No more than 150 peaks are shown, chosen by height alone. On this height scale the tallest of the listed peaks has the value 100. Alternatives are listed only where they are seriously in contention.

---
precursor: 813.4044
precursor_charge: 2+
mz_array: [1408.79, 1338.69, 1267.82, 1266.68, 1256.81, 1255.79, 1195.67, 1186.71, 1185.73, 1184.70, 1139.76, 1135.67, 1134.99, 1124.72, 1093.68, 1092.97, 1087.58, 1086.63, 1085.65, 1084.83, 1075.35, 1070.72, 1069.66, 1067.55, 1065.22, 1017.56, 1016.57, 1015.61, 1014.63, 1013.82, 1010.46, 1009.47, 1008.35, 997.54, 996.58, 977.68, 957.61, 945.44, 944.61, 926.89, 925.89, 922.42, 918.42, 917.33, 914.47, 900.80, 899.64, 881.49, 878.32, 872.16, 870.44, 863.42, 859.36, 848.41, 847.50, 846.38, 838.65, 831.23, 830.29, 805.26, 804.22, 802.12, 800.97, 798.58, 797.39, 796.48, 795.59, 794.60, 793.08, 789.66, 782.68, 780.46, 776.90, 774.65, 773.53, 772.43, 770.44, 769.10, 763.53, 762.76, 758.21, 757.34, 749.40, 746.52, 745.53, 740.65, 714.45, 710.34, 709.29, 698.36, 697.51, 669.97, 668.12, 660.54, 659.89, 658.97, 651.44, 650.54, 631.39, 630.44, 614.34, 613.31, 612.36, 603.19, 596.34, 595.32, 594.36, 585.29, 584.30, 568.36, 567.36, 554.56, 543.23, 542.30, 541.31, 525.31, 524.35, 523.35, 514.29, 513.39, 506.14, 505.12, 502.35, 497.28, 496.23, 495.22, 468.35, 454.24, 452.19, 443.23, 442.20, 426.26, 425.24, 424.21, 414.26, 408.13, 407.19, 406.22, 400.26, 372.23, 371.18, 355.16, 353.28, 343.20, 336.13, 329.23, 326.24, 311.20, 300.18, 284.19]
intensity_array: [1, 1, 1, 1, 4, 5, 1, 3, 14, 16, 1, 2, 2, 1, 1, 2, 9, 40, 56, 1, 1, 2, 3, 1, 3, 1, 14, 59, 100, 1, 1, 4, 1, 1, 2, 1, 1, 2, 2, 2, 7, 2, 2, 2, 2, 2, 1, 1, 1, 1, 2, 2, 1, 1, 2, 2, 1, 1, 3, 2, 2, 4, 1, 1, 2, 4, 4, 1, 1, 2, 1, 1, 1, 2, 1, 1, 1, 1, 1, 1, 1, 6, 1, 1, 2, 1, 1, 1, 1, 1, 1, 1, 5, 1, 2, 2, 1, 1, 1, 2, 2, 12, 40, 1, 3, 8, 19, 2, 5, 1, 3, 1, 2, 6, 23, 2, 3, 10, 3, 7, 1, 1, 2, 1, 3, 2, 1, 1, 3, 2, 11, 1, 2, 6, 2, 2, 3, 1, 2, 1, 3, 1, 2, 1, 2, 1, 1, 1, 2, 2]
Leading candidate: SPDAAVAPATDGAAAAAAK
Confidence: 99%
Other possibilities: none
Mods: none
Formula: C68H112N20O26
Matched intensity: 64%
Cleavages seen: 5 of 18
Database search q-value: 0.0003
Protein match: RNA-binding S4 domain-containing protein (CHLRE_02g095121v5, A0A2K3E1S1)
Location: 150-168
Taxon: Chlamydomonas reinhardtii
Order taken from the database: S1-A4, P8-T10, D11-K19
Peak labels: 1014.63: y12; 1015.61: y12 13C; 1085.65: y13; 612.36: b7; 1086.63: y13 13C; 541.31: b6; 594.36: b7-H2O; 1184.70: y14; 1185.73: y14 13C; 613.31: b7 13C; 442.20: b5; 523.35: b6-H2O; 595.32: b7-H2O 13C; 513.39: a6; 424.21: b5-H2O; 542.30: b6 13C; 1255.79: y15; 1256.81: y15 13C; 371.18: b4; 745.53: y9; 443.23: b5 13C; 746.52: y9 13C

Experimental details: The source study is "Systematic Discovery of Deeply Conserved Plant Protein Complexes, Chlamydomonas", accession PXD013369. This one is from Chlamydomonas reinhardtii. Native lysis (liquid N2 grinding, freeze-thaw, NP40 buffer, sonication) or CelLytic PN nuclear extraction; SEC (BioSep-SEC-s4000) or mixed-bed ion exchange (PolyWAX-PolyWAX-PolyCAT); trypsin digestion (SP3 or in solution); C18 desalting; 75 min topspeed CID LC-MS/MS on Orbitrap Fusion or Fusion Lumos. Sample details: run type: fraction series; strain: UTEX 2337 (cell wall-less); material: whole cells; extract: nuclear extract (CelLytic PN kit); method: size exclusion fractionation (BioSep-SEC-s4000), Orbitrap Fusion; fraction: 34. Proteins were cut into peptides with trypsin. Fragment masses are of low resolution, good to about 0.5 m/z.